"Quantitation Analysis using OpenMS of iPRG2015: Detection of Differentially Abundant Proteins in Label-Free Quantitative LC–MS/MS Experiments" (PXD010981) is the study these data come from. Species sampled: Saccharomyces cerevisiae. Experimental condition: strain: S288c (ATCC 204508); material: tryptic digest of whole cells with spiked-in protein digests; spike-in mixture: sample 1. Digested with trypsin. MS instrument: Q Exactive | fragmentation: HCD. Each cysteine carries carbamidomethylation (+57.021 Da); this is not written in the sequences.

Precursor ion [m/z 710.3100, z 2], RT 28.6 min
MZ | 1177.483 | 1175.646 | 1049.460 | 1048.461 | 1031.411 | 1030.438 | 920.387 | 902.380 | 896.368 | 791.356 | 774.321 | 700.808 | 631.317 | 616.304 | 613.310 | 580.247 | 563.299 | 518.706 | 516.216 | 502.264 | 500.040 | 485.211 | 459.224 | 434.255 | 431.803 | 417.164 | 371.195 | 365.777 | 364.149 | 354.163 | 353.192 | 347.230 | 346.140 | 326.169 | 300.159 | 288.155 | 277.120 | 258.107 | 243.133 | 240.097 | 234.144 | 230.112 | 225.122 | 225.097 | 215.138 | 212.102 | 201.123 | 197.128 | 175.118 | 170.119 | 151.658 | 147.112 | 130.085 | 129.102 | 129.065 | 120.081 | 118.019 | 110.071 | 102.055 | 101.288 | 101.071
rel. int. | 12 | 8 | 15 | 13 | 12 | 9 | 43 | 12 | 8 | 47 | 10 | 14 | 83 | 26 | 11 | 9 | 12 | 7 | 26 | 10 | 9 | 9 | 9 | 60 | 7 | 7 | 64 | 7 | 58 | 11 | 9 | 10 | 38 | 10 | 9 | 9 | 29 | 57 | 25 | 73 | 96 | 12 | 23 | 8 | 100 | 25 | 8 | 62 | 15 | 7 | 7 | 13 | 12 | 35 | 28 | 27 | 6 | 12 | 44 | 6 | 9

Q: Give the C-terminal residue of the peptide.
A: Lysine, written K.

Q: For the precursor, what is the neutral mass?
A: 1418.605 Da, i.e. (m/z − 1.00728) × 2.

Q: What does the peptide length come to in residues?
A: 11 residues long.

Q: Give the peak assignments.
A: 147.112 [y1] | 234.144 [y2] | 631.317 [y5] | 791.356 [y6] | 920.387 [y7] | 1048.461 [y8] | 1177.483 [y9] | 243.133 [b2] | 129.102 [y1-H2O] | 130.085 [y1-NH3] | 353.192 [y3-H2O] | 613.310 [y5-H2O] | 774.321 [y6-NH3] | 902.380 [y7-H2O] | 1030.438 [y8-H2O] | 516.216 [y8-NH3++] | 580.247 [y9-H2O++] | 225.122 [b2-H2O] | 354.163 [b3-H2O] | 1031.411 [b8-H2O] | 102.055 [a1] | 215.138 [a2] | 225.097 [int HS] | 230.112 [int EQ-CO] | 240.097 [int EQ-H2O] | 258.107 [int EQ] | 485.211 [int PYHS] | 101.071 [imm. Q] | 110.071 [imm. H] | 1049.460 [y8 isotope]

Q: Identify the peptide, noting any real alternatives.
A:
1. ELEQECPYHSK	near certain, 99%